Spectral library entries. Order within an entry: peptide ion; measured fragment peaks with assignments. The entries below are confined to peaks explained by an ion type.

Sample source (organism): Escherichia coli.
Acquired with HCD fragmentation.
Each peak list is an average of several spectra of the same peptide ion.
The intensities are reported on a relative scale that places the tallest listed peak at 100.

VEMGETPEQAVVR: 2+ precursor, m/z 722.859
mz 175.119 abund 19 = y1
mz 187.071 abund 11 = int(GE)
mz 189.070 abund 7 = int(MG)
mz 201.124 abund 38 = a2
mz 213.087 abund 4 = int(ET-H2O)
mz 229.118 abund 58 = b2
mz 231.097 abund 4 = int(ET)
mz 270.108 abund 6 = int(GET-H2O)
mz 274.187 abund 6 = y2
mz 288.118 abund 9 = int(GET)
mz 373.255 abund 4 = y3
mz 399.727 abund 9 = y7 2+
mz 419.159 abund 7 = int(MGET)
mz 444.292 abund 6 = y4
mz 450.251 abund 5 = y8 2+
mz 534.278 abund 4 = y10-H2O 2+
mz 572.354 abund 10 = y5
mz 599.795 abund 4 = y11-H2O 2+
mz 701.393 abund 5 = y6
mz 798.448 abund 100 = y7
mz 899.495 abund 38 = y8
mz 1028.539 abund 13 = y9
mz 1067.547 abund 4 = y10-H2O
mz 1085.559 abund 39 = y10
mz 1216.600 abund 28 = y11
Posterior probability: 0.99